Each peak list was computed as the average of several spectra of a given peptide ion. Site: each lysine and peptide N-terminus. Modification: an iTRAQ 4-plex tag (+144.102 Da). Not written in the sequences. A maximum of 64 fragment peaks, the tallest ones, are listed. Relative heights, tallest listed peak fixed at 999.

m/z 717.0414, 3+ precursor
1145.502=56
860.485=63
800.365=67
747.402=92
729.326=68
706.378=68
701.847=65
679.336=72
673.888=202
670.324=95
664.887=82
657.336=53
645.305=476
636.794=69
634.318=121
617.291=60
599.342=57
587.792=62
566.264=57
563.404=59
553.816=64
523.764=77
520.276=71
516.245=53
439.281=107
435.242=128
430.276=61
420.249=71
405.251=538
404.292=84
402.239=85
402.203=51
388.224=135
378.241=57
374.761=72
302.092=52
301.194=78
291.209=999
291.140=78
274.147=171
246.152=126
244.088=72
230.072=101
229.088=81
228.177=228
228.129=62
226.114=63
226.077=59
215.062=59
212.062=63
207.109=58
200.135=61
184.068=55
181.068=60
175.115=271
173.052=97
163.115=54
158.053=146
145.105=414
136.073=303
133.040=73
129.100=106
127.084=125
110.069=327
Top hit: EQNEEKQDLLNDNK (confidence 99%)
Modifications: only the fixed ones; Calculated monoisotopic mass: 2148.1024 Da; Intensity explained: 45%; Order taken from the database: E4-K6
Peaks accounted for:
291.209  y1
405.251  y2
145.105  intact tag
274.147  b1
388.224  y2-NH3
246.152  a1
634.318  y4
230.072  int(ND)
747.402  y5
402.239  int(EK)
523.764  b6²⁺
244.088  int(NE)
520.276  y3
636.794  b8-NH3²⁺
701.847  b9²⁺
860.485  y6
587.792  b7²⁺
228.129  int(LN)
200.135  int(LN-CO)
617.291  y4-NH3
226.077  int(NE-H2O)
516.245  b3
402.203  b2

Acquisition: The sample under study is from Plasmodium falciparum. Acquired with HCD fragmentation.